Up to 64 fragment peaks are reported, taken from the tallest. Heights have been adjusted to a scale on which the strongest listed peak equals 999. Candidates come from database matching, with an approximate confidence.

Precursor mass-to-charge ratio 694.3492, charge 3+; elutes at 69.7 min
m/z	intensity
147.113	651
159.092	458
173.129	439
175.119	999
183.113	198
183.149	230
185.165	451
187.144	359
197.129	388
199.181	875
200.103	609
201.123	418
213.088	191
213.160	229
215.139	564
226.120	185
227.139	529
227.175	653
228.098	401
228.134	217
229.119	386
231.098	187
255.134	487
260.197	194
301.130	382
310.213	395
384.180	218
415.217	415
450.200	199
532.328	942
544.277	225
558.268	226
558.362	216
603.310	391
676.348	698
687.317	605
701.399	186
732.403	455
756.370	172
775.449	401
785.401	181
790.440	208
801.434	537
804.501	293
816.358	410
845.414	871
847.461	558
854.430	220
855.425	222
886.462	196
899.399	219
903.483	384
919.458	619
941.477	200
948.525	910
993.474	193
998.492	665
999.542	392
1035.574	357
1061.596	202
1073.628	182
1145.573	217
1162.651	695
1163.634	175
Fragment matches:
- y1 +K, 147.113
- y2 +L, 260.197
- y3^2+ +L, 187.144
- y5 +AN, 558.362
- y7 +FV, 804.501
- y10 +SGS, 1035.574
- b2 +HY, 301.130
- b5 +SVA, 558.268
- b6 +E, 687.317
- b7 +E, 816.358
- b8-H2O, 899.399
- b8-H2O^2+, 450.200
Candidates:
#1 HYSVAEETESGSFVANLLK (0.90)
Modified residues: none; Elemental formula: C92H141N23O32; Monoisotopic mass: 2080.0113 Da; Precursor error: +6.9 ppm; Intensity explained: 16%; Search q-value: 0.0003; Neutral mass: 2080.026 Da

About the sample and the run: Organisms in this study: Homo sapiens and Mus musculus. The sample: strain: hiPSC-derived induced neurons; material: induced neurons; time: 3 weeks; extract: postsynaptic density fraction. The protein sample was treated with trypsin for digestion. Instrument: Q Exactive, HCD.